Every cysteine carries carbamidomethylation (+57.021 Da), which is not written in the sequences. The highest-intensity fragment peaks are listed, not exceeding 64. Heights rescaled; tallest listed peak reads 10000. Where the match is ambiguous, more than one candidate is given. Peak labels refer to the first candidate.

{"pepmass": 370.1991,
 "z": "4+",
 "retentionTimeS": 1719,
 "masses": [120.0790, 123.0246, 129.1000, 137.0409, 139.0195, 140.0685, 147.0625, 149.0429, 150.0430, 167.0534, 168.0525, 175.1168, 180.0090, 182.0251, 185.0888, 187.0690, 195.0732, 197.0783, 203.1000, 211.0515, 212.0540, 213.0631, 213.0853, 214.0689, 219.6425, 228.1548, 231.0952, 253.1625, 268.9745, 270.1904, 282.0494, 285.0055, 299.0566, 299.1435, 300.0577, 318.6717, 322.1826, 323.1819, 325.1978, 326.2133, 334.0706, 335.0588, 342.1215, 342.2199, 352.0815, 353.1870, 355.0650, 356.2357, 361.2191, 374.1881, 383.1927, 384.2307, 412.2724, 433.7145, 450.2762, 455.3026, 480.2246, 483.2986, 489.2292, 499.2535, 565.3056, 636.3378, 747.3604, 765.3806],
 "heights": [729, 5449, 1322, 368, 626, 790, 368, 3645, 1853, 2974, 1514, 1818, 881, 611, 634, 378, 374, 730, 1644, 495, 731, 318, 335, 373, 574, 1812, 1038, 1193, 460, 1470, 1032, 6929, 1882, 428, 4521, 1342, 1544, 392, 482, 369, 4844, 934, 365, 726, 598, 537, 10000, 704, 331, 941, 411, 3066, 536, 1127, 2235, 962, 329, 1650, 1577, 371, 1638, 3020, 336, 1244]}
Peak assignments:
175.1168: y1
322.1826: y2
450.2762: y3
565.3056: y4
636.3378: y5
318.6717: y5 2+
765.3806: y6
383.1927: y6 2+
433.7145: y7 2+
270.1904: b2
384.2307: b3
483.2986: b4
747.3604: y6-H2O
374.1881: y6-H2O 2+
489.2292: y8-H2O 2+
253.1625: b2-NH3
356.2357: a3
455.3026: a4
499.2535: internal RNVE
120.0790: imm. F
Match: LRNVETEADKFR - 99%
Modified residues: none
Chemical formula: C63H104N20O21
Precursor error: -0.8 ppm
Bond coverage: 10 of 11
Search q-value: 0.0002
Neutral mass: 1476.767 Da

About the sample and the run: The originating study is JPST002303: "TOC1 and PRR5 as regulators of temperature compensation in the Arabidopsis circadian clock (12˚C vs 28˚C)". Sample species: Arabidopsis thaliana. Cleaved with trypsin. The peptide ions were fragmented by HCD; the mass spectrometer was Orbitrap Exploris 480.